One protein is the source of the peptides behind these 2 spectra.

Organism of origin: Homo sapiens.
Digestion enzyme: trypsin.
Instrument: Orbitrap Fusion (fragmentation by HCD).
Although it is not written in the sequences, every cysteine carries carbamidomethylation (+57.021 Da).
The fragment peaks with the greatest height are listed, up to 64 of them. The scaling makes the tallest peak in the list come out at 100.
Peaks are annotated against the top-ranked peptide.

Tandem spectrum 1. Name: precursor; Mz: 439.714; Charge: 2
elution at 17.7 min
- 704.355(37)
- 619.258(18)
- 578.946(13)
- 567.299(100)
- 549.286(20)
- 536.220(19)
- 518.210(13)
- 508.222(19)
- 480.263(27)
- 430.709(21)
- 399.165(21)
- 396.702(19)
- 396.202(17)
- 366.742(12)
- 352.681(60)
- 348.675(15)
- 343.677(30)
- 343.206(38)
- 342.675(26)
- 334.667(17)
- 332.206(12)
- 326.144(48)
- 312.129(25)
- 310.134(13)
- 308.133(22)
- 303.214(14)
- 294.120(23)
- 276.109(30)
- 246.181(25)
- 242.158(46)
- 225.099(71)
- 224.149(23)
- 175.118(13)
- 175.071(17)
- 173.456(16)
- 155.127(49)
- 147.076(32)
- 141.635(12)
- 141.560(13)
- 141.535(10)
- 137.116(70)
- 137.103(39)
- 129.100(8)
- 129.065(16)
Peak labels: y1 +K[Label:13C(6)15N(2)] 155.127; y2 +S 242.158; y3 +T 343.206; y4 +H 480.263; y5 +S 567.299; y6 +H 704.355; y6^2+ 352.681; y7^2+ +S 396.202; b2 +SS 175.071; b3 +H 312.129; b4 +S 399.165; b5 +H 536.220; y1-H2O 137.116; y2-H2O 224.149; y5-H2O 549.286; y6-H2O^2+ 343.677; b3-H2O 294.120; b5-H2O 518.210; b6-H2O 619.258; b6-H2O^2+ 310.134; a2 147.076; a5 508.222; prec-H2O^2+ 430.709; int. SH 225.099; int. SHT-H2O 308.133; int. SHT 326.144
Top candidate: SSHSHTSK[Label:13C(6)15N(2)] (very high)

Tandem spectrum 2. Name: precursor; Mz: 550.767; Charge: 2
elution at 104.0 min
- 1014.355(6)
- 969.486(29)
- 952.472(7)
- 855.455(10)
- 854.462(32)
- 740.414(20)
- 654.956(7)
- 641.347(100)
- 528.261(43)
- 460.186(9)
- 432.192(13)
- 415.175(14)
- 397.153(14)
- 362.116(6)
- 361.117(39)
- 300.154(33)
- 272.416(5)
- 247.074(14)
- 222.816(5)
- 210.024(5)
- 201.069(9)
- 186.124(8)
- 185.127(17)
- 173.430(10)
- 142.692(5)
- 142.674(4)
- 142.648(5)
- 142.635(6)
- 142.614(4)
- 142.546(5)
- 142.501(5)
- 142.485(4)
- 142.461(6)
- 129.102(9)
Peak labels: y1 +R[Label:13C(6)15N(4)] 185.127; y2 +D 300.154; y4 +ID 528.261; y5 +L 641.347; y6 +V 740.414; y7 +N 854.462; y8 +D 969.486; b2 +MD 247.074; b3 +N 361.117; b4 +V 460.186; a4 432.192
Top candidate: MDNVLIDDR[Label:13C(6)15N(4)] (very high)

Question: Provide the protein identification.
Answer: Peptidyl-prolyl cis-trans isomerase-like 4 (PPIL4, Q8WUA2).

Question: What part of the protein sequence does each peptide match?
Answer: MDNVLIDDR (301-309), SSHSHTSK (376-383).

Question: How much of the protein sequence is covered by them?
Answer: 3%, that is 17 of 492 residues.